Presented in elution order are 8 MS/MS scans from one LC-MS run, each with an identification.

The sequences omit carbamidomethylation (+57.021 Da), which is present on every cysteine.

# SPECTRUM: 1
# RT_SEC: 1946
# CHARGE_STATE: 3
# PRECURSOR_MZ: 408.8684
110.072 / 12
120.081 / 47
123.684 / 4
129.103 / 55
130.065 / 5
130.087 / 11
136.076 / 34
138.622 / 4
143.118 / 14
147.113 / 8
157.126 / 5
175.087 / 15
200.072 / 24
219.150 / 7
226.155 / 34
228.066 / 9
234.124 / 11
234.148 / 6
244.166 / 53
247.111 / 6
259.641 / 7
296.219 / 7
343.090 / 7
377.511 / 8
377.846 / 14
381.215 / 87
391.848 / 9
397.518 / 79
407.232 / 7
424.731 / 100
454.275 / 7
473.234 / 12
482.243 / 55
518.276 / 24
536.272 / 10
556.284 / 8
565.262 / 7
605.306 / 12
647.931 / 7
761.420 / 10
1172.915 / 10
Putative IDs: {"NFDSPKEYPK": "99%"}
Mods: none
Calculated monoisotopic mass: 1223.5823 Da
Intensity explained: 63%
Ions assigned: 120.081 = F immonium; 129.103 = y1-18; 130.087 = y1-17; 136.076 = Y immonium; 147.113 = y1; 226.155 = y2-18; 234.124 = a2; 244.166 = y2; 381.215 = y6^2; 407.232 = y3; 424.731 = y7^2; 473.234 = y8-18^2; 482.243 = y8^2; 536.272 = y4; 761.420 = y6

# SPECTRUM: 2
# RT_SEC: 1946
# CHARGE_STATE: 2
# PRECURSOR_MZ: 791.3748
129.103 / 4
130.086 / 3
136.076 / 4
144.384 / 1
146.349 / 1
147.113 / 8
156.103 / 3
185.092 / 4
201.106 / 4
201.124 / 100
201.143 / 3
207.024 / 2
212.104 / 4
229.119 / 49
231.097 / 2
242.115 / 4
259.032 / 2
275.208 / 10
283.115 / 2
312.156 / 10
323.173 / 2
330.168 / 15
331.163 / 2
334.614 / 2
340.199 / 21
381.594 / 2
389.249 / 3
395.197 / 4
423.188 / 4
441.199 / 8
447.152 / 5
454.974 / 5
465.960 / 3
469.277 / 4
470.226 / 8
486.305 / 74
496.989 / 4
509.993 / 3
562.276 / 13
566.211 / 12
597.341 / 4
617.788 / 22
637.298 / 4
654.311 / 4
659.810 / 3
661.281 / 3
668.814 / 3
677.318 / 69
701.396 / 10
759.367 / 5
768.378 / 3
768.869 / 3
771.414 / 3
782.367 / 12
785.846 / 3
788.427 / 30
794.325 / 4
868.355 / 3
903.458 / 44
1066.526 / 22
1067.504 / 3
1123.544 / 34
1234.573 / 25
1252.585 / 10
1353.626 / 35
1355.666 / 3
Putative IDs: {"[+42.0106]-DVTTGYDSSQPNKK": "99%"}
Mods: acetylation on the N-terminus
Calculated monoisotopic mass: 1580.7318 Da
Intensity explained: 63%
Ions assigned: 129.103 = y1-18; 130.086 = y1-17; 136.076 = Y immonium; 147.113 = y1; 201.124 = internal-VT; 212.104 = internal-PN; 229.119 = a2; 275.208 = y2; 330.168 = a3; 340.199 = internal-PNK; 389.249 = y3; 423.188 = internal-TTGY; 441.199 = b4-18; 469.277 = y4-17; 486.305 = y4; 562.276 = y10^2; 597.341 = y5-17; 654.311 = y12-18^2; 661.281 = b6-18; 701.396 = y6; 782.367 = precursor-18^2; 788.427 = y7; 794.325 = b7; 903.458 = y8; 1066.526 = y9; 1123.544 = y10

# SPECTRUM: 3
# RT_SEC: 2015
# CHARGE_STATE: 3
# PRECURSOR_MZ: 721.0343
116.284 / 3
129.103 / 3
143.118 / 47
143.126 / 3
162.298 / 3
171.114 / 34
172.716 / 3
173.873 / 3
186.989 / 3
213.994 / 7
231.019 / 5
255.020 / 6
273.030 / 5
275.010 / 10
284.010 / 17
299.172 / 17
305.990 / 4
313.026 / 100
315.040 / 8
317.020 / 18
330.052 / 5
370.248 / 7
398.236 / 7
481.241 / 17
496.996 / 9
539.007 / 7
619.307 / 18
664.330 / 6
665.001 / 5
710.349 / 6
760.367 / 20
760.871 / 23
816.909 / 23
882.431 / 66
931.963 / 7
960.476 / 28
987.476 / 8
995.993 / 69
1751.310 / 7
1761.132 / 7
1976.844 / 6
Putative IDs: {"AVAGVMITASHNRKEDNGYK": "90%"}
Mods: none
Calculated monoisotopic mass: 2160.0746 Da
Intensity explained: 57%
Ions assigned: 129.103 = y1-18; 143.118 = a2; 171.114 = b2; 299.172 = b4; 481.241 = y4; 664.330 = y18^3; 760.367 = y13^2; 760.871 = y13^2 iso1; 816.909 = y14^2; 882.431 = y15^2; 931.963 = y16^2; 960.476 = y17^2; 987.476 = y18-17^2; 995.993 = y18^2

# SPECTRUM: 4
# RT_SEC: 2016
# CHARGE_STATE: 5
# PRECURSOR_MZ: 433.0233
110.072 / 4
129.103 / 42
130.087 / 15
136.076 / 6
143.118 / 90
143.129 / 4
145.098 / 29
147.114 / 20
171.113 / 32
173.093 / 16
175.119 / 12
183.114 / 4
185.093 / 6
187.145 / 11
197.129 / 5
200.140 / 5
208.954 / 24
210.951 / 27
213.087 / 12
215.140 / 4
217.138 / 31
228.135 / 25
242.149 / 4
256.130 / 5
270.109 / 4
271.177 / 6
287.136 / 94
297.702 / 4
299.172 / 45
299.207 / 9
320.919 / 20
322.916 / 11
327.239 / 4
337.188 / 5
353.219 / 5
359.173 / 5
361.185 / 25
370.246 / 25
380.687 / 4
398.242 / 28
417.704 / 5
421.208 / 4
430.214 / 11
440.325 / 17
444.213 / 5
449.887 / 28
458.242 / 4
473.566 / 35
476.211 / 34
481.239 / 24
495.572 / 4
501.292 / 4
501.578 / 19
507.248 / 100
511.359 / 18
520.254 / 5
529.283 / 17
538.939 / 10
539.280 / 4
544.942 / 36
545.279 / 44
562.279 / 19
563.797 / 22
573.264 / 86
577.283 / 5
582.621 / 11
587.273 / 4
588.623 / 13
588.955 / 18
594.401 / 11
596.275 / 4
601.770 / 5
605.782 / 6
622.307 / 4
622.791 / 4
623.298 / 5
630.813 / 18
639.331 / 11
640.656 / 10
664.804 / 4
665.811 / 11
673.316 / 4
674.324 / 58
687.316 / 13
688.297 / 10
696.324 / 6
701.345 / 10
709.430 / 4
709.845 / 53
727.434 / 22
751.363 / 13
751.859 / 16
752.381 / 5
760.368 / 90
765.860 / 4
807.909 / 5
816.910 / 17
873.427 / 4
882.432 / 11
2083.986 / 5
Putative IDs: {"AVAGVMITASHNRKEDNGYK": "99%"}
Mods: none
Calculated monoisotopic mass: 2160.0746 Da
Intensity explained: 59%
Ions assigned: 110.072 = H immonium; 129.103 = y1-18; 130.087 = y1-17; 136.076 = Y immonium; 143.118 = a2; 145.098 = internal-TA-28; 147.114 = y1; 171.113 = b2; 173.093 = internal-TA; 187.145 = internal-IT-28; 197.129 = internal-IT-18; 215.140 = internal-IT; 228.135 = internal-VAG; 242.149 = b3; 271.177 = a4; 299.172 = b4; 359.173 = internal-AGVM; 370.246 = a5; 398.242 = b5; 449.887 = y11^3; 473.566 = y12^3; 481.239 = y4; 507.248 = y13^3; 529.283 = b6; 544.942 = y14^3; 545.279 = y14^3 iso1; 562.279 = y9^2; 588.623 = y15^3; 588.955 = y15^3 iso1; 596.275 = y5; 630.813 = y10^2; 640.656 = y17^3; 665.811 = y11-17^2; 674.324 = y11^2; 709.845 = y12^2; 751.363 = y13-18^2; 751.859 = y13-17^2; 760.368 = y13^2; 807.909 = y14-18^2; 816.910 = y14^2; 873.427 = y15-18^2; 882.432 = y15^2

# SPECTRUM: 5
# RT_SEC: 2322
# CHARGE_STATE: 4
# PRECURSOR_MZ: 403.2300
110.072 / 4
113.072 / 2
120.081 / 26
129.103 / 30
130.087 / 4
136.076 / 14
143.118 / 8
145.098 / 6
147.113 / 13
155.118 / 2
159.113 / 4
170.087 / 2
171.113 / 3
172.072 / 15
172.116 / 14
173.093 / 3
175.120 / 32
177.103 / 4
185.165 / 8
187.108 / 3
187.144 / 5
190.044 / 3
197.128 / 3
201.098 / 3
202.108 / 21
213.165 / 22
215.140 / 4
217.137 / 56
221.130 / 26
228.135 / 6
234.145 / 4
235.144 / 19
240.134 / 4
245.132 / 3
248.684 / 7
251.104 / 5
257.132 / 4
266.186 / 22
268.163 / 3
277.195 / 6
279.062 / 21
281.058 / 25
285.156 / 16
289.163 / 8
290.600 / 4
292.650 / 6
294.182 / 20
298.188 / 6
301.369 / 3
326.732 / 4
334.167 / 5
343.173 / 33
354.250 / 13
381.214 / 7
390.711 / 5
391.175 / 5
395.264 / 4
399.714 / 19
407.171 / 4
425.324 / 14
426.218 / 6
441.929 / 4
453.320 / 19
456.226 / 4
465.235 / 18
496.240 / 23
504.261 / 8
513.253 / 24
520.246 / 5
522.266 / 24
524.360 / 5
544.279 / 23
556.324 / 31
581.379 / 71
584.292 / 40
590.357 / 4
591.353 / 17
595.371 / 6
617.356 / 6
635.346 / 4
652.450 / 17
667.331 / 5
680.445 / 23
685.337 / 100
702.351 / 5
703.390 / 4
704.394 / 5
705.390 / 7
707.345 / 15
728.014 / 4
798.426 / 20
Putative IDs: {"[+42.0106]-LKAVAGVMITASHNR": "90%"}
Mods: acetylation on the N-terminus
Calculated monoisotopic mass: 1608.8770 Da
Intensity explained: 30%
Ions assigned: 110.072 = H immonium; 175.120 = y1; 228.135 = internal-VAG; 257.132 = y4^2; 266.186 = b2-18; 289.163 = y2; 292.650 = y5^2; 334.167 = y6-18^2; 343.173 = y6^2; 390.711 = y7-18^2; 399.714 = y7^2; 426.218 = y3; 456.226 = y8-18^2; 465.235 = y8^2; 513.253 = y4; 584.292 = y5; 667.331 = y6-18; 685.337 = y6; 798.426 = y7

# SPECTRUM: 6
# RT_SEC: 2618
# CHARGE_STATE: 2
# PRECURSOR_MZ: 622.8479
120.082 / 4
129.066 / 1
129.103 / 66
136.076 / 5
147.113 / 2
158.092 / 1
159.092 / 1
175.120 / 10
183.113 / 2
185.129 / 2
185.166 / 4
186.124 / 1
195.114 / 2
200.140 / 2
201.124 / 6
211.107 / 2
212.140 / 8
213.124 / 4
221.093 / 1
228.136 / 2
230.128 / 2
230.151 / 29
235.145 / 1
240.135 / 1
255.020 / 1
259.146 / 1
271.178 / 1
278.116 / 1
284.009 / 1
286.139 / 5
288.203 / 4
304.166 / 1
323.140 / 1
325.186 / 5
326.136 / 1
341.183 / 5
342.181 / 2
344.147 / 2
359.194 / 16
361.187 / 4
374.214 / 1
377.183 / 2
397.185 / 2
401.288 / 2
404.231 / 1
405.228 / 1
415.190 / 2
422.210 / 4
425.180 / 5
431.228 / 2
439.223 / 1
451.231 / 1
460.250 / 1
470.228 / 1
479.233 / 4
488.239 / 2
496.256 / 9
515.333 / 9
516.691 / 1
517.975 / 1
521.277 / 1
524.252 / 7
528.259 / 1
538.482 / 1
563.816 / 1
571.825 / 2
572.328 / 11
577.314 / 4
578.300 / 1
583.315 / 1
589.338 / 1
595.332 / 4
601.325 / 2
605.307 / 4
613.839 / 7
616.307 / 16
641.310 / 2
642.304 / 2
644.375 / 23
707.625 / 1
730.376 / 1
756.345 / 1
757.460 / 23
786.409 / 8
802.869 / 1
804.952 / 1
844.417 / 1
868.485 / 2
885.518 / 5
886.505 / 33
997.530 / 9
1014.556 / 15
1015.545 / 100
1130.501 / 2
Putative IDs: {"TKEQ[+0.9840]IENLLR": "99%"}
Mods: deamidation on Q4
Calculated monoisotopic mass: 1243.6772 Da
Intensity explained: 56%
Ions assigned: 158.092 = y1-17; 175.120 = y1; 200.140 = internal-NL-28; 212.140 = b2-18; 213.124 = b2-17; 228.136 = internal-NL; 230.151 = b2; 271.178 = y2-17; 288.203 = y2; 341.183 = b3-18; 359.194 = b3; 401.288 = y3; 470.228 = b4-18; 488.239 = b4; 515.333 = y4; 563.816 = y9-17^2; 572.328 = y9^2; 583.315 = b5-18; 601.325 = b5; 613.839 = precursor-18^2; 644.375 = y5; 730.376 = b6; 757.460 = y6; 844.417 = b7; 868.485 = y7-18; 886.505 = y7; 997.530 = y8-18; 1015.545 = y8

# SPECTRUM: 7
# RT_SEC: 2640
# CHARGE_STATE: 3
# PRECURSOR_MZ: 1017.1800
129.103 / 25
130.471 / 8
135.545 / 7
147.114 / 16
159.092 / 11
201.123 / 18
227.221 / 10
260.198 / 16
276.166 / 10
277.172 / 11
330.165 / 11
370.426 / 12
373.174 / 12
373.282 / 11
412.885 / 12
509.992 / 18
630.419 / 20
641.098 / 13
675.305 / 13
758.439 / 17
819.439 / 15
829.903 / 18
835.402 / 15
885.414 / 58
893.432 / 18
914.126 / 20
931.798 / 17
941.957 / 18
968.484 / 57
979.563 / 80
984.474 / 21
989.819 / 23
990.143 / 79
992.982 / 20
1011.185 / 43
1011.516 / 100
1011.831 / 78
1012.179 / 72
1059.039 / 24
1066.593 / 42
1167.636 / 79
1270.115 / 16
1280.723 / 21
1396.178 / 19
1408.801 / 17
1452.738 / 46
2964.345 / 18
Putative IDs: {"KEDNGYKVYWETGAQITSPHDKEILK": "90%"}
Mods: none
Calculated monoisotopic mass: 3048.5193 Da
Intensity explained: 46%
Ions assigned: 129.103 = y1-18; 147.114 = y1; 159.092 = W immonium; 260.198 = y2; 373.174 = b3; 373.282 = y3; 630.419 = y5; 819.439 = y15^2; 835.402 = b7; 885.414 = b15^2; 941.957 = b16^2; 979.563 = y8; 1011.185 = precursor-18^3; 1011.516 = precursor-17^3; 1066.593 = y9; 1167.636 = y10; 1280.723 = y11; 1408.801 = y12

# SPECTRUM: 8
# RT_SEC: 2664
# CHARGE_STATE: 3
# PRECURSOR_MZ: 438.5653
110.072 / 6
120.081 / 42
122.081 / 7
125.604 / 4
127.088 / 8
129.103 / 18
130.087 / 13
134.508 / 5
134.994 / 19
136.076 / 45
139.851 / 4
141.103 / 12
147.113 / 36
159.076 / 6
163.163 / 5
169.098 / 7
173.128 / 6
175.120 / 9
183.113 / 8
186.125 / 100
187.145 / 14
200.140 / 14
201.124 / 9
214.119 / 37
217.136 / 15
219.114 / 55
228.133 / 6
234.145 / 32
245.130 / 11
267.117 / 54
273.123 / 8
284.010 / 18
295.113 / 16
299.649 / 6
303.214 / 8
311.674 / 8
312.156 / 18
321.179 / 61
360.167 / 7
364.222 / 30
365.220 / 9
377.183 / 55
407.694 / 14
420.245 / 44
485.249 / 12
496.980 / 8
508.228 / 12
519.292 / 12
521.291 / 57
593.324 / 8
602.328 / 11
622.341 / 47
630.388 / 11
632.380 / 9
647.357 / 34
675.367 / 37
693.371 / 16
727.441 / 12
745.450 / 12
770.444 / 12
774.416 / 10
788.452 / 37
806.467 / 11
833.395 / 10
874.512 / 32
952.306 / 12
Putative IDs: {"NVYMLATTVSSK": "99%"}
Mods: none
Calculated monoisotopic mass: 1312.6697 Da
Intensity explained: 59%
Ions assigned: 129.103 = y1-18; 130.087 = y1-17; 136.076 = Y immonium; 147.113 = y1; 173.128 = internal-TV-28; 183.113 = internal-TV-18; 186.125 = a2; 201.124 = internal-TV; 214.119 = b2; 217.136 = internal-ML-28; 234.145 = y2; 245.130 = internal-ML; 267.117 = internal-YM-28; 295.113 = internal-YM; 311.674 = y6^2; 321.179 = y3; 377.183 = b3; 420.245 = y4; 508.228 = b4; 521.291 = y5; 622.341 = y6; 675.367 = y7-18; 693.371 = y7; 788.452 = y8-18; 806.467 = y8

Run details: Organism(s): Homo sapiens. The peptides come from proteins digested with trypsin. MS2 fragmentation method: HCD.